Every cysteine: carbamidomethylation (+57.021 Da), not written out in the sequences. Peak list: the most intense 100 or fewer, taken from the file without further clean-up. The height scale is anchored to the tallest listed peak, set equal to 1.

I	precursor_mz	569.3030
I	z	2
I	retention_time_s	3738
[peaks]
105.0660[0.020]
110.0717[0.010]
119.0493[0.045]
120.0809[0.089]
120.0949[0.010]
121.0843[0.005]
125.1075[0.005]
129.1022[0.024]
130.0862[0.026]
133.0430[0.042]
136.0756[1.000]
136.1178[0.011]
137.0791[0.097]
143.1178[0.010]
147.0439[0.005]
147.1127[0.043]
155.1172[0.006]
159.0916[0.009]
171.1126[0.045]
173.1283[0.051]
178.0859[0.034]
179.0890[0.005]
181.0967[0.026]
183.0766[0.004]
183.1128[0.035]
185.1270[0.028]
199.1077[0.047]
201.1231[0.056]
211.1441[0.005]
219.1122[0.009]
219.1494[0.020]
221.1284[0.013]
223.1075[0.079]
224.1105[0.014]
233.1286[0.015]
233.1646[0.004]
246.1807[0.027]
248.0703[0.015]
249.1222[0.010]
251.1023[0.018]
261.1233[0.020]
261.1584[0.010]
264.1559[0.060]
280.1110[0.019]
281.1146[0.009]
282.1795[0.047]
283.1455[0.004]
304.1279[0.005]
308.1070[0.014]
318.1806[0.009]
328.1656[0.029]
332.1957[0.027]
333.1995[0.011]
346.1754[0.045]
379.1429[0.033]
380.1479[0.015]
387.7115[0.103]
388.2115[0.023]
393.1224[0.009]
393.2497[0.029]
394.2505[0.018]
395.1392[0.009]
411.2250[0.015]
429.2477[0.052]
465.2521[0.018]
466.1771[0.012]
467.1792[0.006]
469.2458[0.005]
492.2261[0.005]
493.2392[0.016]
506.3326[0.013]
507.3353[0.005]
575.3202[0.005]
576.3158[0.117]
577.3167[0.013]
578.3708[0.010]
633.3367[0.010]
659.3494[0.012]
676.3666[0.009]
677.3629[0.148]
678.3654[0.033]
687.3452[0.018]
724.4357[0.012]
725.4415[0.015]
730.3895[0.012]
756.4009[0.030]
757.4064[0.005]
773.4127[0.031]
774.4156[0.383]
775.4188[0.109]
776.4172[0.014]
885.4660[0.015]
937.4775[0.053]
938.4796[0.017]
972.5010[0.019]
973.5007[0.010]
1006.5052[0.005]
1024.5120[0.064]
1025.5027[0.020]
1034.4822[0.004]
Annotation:
- 136.08: immonium Y
- 774.42: y6
- 677.36: y5
- 576.32: y4
- 775.42: y6 M+1
- 387.71: y6 2+
- 137.08: immonium Y M+1
- 120.08: immonium F
- 223.11: SY-CO internal
- 1024.51: y8
- 201.12: b2
- 937.48: y7
- 429.25: y3
- 173.13: a2
- 282.18: y2
- 199.11: PT internal
- 346.18: b3-H2O
- 171.11: PT-CO internal
- 183.11: b2-H2O
- 678.37: y5 M+1
- 756.40: y6-H2O
- 185.13: y1
- 181.10: PT-H2O internal
- 388.21: y6 2+ M+1
- 261.12: YP internal
- 251.10: SY internal
- 938.48: y7 M+1
- 233.13: YP-CO internal
- 224.11: SY-CO internal M+1
- 776.42: y6 M+2
- 221.13: TF-CO internal
- 577.32: y4 M+1
- 659.35: y5-H2O
- 249.12: TF internal
- 121.08: immonium F M+1
- 469.25: y7 2+
- 757.41: y6-H2O M+1
- 1006.51: y8-H2O
Leading candidate: LSYPTFFPR(+10)
Match probability: 0.99
Mods: a heavy SILAC label on R9
Formula: C50[13C]6H78N8[15N]4O13
Theoretical neutral mass: 1136.5894 Da
Error: +1.8 ppm
Share of listed intensity explained: 75%
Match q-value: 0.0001
Source protein: Helicase-like transcription factor (HLTF, Q14527)
Protein positions: 28-36
Protein's organism: Homo sapiens
Observed mass: 1136.591 Da
Stretches of unproven order: none

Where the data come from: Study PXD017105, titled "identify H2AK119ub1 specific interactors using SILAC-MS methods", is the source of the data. Taxonomy: Homo sapiens. Sample details: strain: HEK293T; material: nuclear extract pull-down; extract: mononucleosome pull-down, in-gel digest; bait: H2AK119ub1 mononucleosome and unmodified H2A mononucleosome mixed. enzyme=trypsin. Spectra were acquired by HCD fragmentation; the instrument was Q Exactive.